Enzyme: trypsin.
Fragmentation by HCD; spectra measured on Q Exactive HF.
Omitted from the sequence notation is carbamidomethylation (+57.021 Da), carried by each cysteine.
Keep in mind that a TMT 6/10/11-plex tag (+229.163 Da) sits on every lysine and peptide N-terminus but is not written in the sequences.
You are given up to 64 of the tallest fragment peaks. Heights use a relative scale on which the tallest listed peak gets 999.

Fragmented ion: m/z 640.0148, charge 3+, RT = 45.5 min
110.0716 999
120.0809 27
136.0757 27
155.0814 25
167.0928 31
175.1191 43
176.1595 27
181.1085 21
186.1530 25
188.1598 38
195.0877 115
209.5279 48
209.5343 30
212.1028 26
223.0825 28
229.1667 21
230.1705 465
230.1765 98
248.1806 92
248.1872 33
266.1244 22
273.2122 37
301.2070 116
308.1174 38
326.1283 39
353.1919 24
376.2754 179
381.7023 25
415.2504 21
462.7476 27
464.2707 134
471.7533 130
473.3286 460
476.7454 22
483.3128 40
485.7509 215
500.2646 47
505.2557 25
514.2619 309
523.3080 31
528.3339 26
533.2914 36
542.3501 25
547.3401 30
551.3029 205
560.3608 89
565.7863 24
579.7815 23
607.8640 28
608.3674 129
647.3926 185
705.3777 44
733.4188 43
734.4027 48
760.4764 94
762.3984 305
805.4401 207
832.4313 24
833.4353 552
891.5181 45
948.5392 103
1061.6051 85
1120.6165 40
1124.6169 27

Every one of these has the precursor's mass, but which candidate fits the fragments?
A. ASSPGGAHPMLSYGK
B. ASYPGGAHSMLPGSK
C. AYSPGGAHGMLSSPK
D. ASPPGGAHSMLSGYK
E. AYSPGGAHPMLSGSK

C (AYSPGGAHGMLSSPK).

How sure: 99%
Matched peaks: 110.0716 -> imm. H, 136.0757 -> imm. Y, 155.0814 -> PG internal, 167.0928 -> HG-28 internal, 195.0877 -> HG internal, 212.1028 -> PGG internal, 230.1705 -> cleaved tag, 266.1244 -> GAH internal, 273.2122 -> a1, 301.2070 -> b1, 326.1283 -> HGM internal, 376.2754 -> y1, 464.2707 -> b2, 473.3286 -> y2, 476.7454 -> b8-18(2+), 485.7509 -> b8(2+), 505.2557 -> b9-18(2+), 514.2619 -> b9(2+), 523.3080 -> a3, 533.2914 -> b3-18, 542.3501 -> y3-18, 551.3029 -> b3, 560.3608 -> y3, 579.7815 -> b10(2+), 647.3926 -> y4, 705.3777 -> b5, 734.4027 -> a6, 760.4764 -> y5, 762.3984 -> b6, 805.4401 -> a7, 833.4353 -> b7, 891.5181 -> y6, 948.5392 -> y7